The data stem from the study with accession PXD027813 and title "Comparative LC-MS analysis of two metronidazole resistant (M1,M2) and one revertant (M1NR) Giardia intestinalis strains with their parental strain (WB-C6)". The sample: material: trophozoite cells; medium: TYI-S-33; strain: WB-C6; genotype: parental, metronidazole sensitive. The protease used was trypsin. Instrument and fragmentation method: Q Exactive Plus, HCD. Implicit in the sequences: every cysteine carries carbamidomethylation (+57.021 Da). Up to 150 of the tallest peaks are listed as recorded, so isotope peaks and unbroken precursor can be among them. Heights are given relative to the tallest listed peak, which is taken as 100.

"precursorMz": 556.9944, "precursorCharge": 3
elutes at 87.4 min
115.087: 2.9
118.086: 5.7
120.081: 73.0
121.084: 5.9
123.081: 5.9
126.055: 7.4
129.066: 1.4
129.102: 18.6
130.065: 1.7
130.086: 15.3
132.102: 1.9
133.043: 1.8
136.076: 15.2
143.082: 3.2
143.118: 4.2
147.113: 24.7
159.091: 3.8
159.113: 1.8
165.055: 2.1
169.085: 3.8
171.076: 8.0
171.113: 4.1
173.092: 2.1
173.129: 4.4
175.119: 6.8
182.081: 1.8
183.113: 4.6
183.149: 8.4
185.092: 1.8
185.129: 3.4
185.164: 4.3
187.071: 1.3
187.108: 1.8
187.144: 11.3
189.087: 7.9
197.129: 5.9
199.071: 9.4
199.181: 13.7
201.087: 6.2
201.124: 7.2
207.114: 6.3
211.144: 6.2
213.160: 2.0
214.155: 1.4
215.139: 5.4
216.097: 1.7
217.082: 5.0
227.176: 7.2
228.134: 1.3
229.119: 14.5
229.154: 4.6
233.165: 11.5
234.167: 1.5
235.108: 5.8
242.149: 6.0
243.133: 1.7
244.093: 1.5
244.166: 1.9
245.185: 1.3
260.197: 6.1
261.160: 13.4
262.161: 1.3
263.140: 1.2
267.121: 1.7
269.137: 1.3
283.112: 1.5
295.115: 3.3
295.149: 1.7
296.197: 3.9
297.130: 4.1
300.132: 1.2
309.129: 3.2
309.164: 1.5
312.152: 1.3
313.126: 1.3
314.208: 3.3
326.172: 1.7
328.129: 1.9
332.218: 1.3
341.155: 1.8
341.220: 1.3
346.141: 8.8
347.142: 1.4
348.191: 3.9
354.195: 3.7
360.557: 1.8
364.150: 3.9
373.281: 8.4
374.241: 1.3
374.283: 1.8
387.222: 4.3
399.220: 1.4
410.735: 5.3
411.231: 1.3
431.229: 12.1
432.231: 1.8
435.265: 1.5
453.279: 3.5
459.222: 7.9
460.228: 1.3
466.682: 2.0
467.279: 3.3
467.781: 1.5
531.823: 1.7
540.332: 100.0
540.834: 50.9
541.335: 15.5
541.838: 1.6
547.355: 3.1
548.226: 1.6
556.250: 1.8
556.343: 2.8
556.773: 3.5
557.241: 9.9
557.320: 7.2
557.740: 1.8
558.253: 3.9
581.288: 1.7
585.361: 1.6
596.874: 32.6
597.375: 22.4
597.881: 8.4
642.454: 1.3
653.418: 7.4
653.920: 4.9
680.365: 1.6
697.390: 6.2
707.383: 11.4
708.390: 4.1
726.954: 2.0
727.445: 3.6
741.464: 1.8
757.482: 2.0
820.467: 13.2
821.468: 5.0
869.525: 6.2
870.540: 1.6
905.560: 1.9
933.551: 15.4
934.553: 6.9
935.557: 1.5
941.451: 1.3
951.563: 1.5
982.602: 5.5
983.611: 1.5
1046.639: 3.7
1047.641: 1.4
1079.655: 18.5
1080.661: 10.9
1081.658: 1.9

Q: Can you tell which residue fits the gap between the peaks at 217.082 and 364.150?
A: Here the gap is 147.068, a match for phenylalanine (F) with its residue mass of 147.068.

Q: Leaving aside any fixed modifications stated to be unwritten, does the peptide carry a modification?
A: No, none.

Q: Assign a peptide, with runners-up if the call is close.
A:
1. ESFLLPLQRPDLLK (99%)

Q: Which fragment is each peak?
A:
147.113 → y1
260.197 → y2
373.281 → y3
187.144 → y3^2+
585.361 → y5
741.464 → y6
869.525 → y7
435.265 → y7^2+
982.602 → y8
1079.655 → y9
540.332 → y9^2+
596.874 → y10^2+
653.418 → y11^2+
726.954 → y12^2+
217.082 → b2
364.150 → b3
129.102 → y1-18
130.086 → y1-17
531.823 → y9-17^2+
199.071 → b2-18
346.141 → b3-18
459.222 → b4-18
189.087 → a2
183.149 → internal LP-28
199.181 → internal LL-28
201.124 → internal DL-28
207.114 → internal SF-28
211.144 → internal LP
214.155 → internal LQ-28
227.176 → internal LL
229.119 → internal DL
233.165 → internal FL-28
235.108 → internal SF
242.149 → internal LQ
261.160 → internal FL
326.172 → internal PDL
348.191 → internal SFL
374.241 → internal FLL
707.383 → internal PLQRPD
120.081 → immonium F
121.084 → immonium F isotope
234.167 → internal FL-28 isotope
262.161 → internal FL isotope
347.142 → b3-18 isotope
374.283 → y3 isotope
460.228 → b4-18 isotope
540.834 → y9^2+ isotope
541.335 → y9^2+ 2nd isotope
541.838 → y9^2+ 3rd isotope
597.375 → y10^2+ isotope
597.881 → y10^2+ 2nd isotope
653.920 → y11^2+ isotope
708.390 → internal PLQRPD isotope
983.611 → y8 isotope
1080.661 → y9 isotope
1081.658 → y9 2nd isotope

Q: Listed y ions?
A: y1, y2, y3, y5, y6, y7, y8, y9, y10, y11 and y12.

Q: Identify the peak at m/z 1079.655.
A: The peak at m/z 1079.655 is y9: the last 9 residues (PLQRPDLLK), charge 1+.